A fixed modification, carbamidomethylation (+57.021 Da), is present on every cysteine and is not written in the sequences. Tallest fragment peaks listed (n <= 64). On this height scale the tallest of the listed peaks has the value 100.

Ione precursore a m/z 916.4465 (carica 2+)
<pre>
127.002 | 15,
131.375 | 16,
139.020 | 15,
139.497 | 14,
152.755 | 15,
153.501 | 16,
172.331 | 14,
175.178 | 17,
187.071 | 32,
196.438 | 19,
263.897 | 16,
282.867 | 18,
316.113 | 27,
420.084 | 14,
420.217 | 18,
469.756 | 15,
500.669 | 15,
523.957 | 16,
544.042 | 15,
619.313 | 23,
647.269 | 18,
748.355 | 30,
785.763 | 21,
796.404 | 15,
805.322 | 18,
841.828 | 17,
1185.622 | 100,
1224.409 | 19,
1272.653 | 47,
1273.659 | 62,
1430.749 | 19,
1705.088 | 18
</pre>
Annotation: b2 at 187.071 | b3 at 316.113 | y4 at 420.217 | y6 at 619.313 | b6 at 647.269 | y7 at 748.355 | y11 at 1185.622 | y12 at 1272.653 | y12 M+1 at 1273.659
Top candidate: GEELMSPLNLEQASSAR (good, 90%)
PTMs: none | Formula: C75H126N22O29S | Calculated mass: 1830.8782 Da | Precursor error: +0.1 ppm | Explained intensity: 49% | Cleavages seen: 7 of 16 | Protein: Myosin Ic, paralog b (MYO1C, A0A671Y6T2) | Neutral mass: 1830.878 Da | Residues whose order the peaks leave open: G1-E2, L4-M5, P7-L10, Q12-A13, S14-R17

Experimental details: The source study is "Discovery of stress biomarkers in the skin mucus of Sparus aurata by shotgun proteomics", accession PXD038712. Source organism: Sparus aurata. The sample: material: skin mucus; treatment: hypoxia. Peptides were generated by digestion with trypsin. Mass spectrometer: Q Exactive.